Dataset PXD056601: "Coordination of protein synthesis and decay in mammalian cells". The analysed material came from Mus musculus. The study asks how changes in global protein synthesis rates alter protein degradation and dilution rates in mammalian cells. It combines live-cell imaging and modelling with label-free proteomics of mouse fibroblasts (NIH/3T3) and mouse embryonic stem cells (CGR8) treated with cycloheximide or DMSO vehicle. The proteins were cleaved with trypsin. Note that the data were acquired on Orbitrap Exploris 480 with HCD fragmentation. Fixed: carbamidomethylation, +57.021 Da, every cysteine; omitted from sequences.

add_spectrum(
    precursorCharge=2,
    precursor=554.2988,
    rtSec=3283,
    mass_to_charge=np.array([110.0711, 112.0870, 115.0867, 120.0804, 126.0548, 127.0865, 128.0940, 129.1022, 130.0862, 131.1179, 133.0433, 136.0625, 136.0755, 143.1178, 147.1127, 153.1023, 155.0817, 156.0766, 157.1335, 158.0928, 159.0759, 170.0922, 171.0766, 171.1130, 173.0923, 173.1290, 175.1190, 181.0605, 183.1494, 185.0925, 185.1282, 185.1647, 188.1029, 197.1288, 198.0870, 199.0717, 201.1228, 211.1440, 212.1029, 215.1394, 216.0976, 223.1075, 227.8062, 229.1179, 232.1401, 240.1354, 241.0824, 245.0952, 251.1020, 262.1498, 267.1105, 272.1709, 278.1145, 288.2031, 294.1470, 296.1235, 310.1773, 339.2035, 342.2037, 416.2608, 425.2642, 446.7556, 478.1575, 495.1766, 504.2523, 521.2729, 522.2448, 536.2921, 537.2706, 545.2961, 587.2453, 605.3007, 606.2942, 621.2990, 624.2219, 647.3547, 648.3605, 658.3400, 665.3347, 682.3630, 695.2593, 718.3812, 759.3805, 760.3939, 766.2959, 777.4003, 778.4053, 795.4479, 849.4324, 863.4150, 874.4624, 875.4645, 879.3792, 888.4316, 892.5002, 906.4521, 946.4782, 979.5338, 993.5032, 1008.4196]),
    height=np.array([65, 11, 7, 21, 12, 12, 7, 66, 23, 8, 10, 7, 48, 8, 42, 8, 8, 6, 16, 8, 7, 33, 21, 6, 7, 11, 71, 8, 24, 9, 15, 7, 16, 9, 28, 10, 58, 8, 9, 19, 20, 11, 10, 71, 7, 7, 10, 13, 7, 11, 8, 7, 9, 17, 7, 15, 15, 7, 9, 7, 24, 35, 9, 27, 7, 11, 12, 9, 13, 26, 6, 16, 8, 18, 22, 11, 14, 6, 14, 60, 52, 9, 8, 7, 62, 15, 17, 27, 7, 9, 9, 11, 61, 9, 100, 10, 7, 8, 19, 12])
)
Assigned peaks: 175.1190 y(1) +R; 288.2031 y(2) +L; 425.2642 y(3) +H; 682.3630 y(5) +QE; 795.4479 y(6) +L; 892.5002 y(7) +P; 446.7556 y(7)^2; 979.5338 y(8) +S; 216.0976 b(2) +QS; 158.0928 y(1)-17; 536.2921 y(4)-18; 198.0870 b(2)-18; 199.0717 b(2)-17; 296.1235 b(3)-17; 537.2706 b(5)-17; 188.1029 a(2); 545.2961 p-18^2; 339.2035 PLQ internal; 605.3007 PLQEH internal; 110.0711 H immonium; 112.0870 R-17 immonium
Sequence: QSPLQEHLR
Confidence: confident, 99%
Close rivals: -
Mods: none
Formula: C47H78N16O15
Theoretical neutral mass: 1106.5833 Da
Error: -0.2 ppm
Intensity explained: 32%
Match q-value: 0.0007
Source protein: COMM domain-containing protein 4 (Commd4, Q9CQ02)
Protein positions: 114-122
Order taken from the database: Q5-E6